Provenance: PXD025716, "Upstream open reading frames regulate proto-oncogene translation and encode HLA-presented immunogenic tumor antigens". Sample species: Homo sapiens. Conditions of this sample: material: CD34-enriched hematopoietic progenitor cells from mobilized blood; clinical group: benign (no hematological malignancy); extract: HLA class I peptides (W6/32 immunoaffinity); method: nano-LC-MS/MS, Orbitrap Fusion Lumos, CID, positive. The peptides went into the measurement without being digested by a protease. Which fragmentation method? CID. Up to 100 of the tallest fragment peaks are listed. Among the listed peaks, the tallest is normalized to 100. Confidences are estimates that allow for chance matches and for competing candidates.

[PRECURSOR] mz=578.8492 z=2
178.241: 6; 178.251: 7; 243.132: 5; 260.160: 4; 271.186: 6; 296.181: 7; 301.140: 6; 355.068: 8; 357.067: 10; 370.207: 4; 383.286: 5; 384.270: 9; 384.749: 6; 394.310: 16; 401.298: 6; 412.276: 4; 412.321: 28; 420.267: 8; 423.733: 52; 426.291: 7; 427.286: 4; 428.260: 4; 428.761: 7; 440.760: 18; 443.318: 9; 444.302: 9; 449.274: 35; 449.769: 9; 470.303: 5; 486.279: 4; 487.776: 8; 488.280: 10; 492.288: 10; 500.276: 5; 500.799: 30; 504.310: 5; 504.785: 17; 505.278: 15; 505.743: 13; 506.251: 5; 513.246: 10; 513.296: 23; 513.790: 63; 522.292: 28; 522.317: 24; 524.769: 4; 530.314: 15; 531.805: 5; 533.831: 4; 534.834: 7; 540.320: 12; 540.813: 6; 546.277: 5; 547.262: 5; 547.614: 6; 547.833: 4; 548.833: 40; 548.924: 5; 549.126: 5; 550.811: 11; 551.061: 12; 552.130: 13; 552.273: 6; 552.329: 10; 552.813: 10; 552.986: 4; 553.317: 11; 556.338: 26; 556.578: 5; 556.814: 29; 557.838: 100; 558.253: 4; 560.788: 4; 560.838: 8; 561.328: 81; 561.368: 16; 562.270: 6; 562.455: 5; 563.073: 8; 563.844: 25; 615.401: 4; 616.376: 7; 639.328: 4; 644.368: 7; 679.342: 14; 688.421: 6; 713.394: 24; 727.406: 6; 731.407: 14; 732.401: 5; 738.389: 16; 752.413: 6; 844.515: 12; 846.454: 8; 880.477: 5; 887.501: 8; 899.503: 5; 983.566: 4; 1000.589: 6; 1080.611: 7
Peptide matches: {"RLRSRVEQL": "very strong"}
Formula: C48H89N19O14; Precursor error: +0.2 ppm; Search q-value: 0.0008; Taxon: Homo sapiens; Measured neutral mass: 1155.684 Da; Stretches of unproven order: none
Peak labels: 243.132 -> y2-NH3, 260.160 -> y2, 384.749 -> b6++, 426.291 -> b3, 440.760 -> b7-NH3++, 449.274 -> b7++, 488.280 -> y4, 492.288 -> y8-NH3++, 500.799 -> y8++, 504.785 -> b8-NH3++, 513.296 -> b8++, 644.368 -> y5, 713.394 -> y6-H2O, 731.407 -> y6, 887.501 -> y7, 983.566 -> y8-NH3, 1000.589 -> y8